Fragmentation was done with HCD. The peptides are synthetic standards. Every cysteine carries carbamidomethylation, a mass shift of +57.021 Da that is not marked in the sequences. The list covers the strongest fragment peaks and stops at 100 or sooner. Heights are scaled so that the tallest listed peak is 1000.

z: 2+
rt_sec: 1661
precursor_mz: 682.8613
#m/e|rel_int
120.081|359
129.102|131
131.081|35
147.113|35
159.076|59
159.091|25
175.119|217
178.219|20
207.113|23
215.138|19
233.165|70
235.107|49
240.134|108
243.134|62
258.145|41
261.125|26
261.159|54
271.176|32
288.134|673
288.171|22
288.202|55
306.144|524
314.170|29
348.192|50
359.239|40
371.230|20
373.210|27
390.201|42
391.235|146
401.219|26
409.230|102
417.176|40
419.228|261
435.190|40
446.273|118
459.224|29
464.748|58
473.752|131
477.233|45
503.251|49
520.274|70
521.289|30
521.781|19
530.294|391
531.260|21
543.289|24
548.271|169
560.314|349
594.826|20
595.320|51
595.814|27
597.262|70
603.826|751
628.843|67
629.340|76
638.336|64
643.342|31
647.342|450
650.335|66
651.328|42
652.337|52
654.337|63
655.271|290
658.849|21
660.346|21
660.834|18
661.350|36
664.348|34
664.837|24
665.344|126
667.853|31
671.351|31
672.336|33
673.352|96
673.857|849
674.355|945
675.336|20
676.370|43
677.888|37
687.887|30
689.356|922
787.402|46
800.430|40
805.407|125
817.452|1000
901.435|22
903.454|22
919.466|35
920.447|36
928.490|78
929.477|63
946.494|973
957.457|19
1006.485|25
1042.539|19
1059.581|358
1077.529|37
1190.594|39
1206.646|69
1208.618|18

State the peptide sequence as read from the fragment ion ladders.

Precursor: m/z 682.8613; charge: 2+; neutral mass: 1363.708 Da.

y series, read from the C-terminus, starting from water plus a proton (19.018):
y1 175.119: +156.101 = R
y2 288.202: +113.083 = L/I
y3 359.239: +71.037 = A
y4 446.273: +87.034 = S
y5 560.314: +114.041 = N
y6 689.356: +129.042 = E
y7 817.452: +128.096 = K
y8 946.494: +129.042 = E
y9 1059.581: +113.087 = L/I
y10 1206.646: +147.065 = F
Remainder from the last y ion to MH+: 158.07 = a mass that would fit A + S, or G + T

From a start of one proton (1.007), the b ions read from the N-terminal end:
b2 159.076: +158.069 = a mass that would fit A + S, or G + T
b3 306.144: +147.068 = F
b4 419.228: +113.084 = L/I
b5 548.271: +129.043 = E
b6 676.370: +128.099 = K
b7 805.407: +129.037 = E
b9 1006.485: +201.078 = a mass that would fit N + S
b10 1077.529: +71.044 = A
b11 1190.594: +113.065 = L/I
MH+ minus water minus the last b ion: 156.11 = R

That gives [158.069 Da]FLEKENSALR; these steps do not settle the rest. Read L as L or I.

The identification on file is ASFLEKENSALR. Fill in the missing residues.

AS weighs 158.069, for the gap of 158.069.
Whole peptide: calculated 1363.710 Da, measured 1363.708.

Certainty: firm
Peak assignments: 120.081 = F immonium; 131.081 = a2; 159.076 = b2; 175.119 = y1; 207.113 = internal SF-CO; 215.138 = internal LE-CO; 233.165 = internal FL-CO; 235.107 = internal SF; 240.134 = internal EK-H2O; 243.134 = internal LE; 258.145 = internal EK; 261.159 = internal FL; 271.176 = y2-NH3; 288.134 = b3-H2O; 288.202 = y2; 306.144 = b3; 348.192 = internal SFL; 359.239 = y3; 371.230 = internal LEK; 390.201 = internal FLE; 391.235 = a4; 401.219 = b4-H2O; 409.230 = y7²⁺; 419.228 = b4; 446.273 = y4; 464.748 = y8-H2O²⁺; 473.752 = y8²⁺; 477.233 = internal SFLE; 520.274 = a5; 521.289 = y9-H2O²⁺; 521.781 = y9-NH3²⁺; 530.294 = y9²⁺; 543.289 = y5-NH3; 548.271 = b5; 560.314 = y5; 594.826 = y10-H2O²⁺; 595.320 = y10-NH3²⁺; 603.826 = y10²⁺; 638.336 = y11-H2O²⁺; 647.342 = y11²⁺; 671.351 = y6-H2O; 672.336 = y6-NH3; 673.857 = parent-H2O²⁺; 674.355 = parent-H2O²⁺ iso1; 676.370 = b6; 689.356 = y6; 787.402 = b7-H2O; 800.430 = y7-NH3; 805.407 = b7; 817.452 = y7; 901.435 = b8-H2O; 928.490 = y8-H2O; 946.494 = y8; 1006.485 = b9; 1059.581 = y9; 1077.529 = b10; 1190.594 = b11; 1206.646 = y10